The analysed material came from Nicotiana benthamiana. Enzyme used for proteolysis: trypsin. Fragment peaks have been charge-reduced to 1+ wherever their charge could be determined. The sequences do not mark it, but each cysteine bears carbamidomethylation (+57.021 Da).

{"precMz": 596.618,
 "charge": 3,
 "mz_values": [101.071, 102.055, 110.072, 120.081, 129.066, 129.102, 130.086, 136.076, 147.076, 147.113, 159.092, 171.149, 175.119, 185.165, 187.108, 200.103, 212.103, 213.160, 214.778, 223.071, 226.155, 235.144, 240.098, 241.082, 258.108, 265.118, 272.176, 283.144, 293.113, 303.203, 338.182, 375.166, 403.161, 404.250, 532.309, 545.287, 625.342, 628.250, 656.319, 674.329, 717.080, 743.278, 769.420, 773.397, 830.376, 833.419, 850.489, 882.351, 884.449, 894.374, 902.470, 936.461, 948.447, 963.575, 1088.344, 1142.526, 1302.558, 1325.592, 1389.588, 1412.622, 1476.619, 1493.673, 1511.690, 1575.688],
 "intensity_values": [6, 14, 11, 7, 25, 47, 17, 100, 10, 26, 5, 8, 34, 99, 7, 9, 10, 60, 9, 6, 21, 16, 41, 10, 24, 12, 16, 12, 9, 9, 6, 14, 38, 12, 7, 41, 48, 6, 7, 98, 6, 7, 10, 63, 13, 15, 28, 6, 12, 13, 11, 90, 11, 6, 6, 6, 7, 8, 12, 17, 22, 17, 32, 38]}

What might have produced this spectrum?
1. IVVSSCGHDGPM(+15.99)GATGVK, 0.99

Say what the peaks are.
- immonium H, 110.072
- y1-H2O, 129.102
- y1-NH3, 130.086
- y1, 147.113
- a2, 185.165
- b2, 213.160
- y3, 303.203
- y4, 404.250
- y6, 532.309
- y9-CH4SO, 769.420
- y9, 833.419
- y10-CH4SO, 884.449
- y10, 948.447
- y12, 1142.526
- y13, 1302.558
- y14-CH4SO, 1325.592
- y14, 1389.588
- y15-CH4SO, 1412.622
- y15, 1476.619
- y16-CH4SO, 1511.690
- y16, 1575.688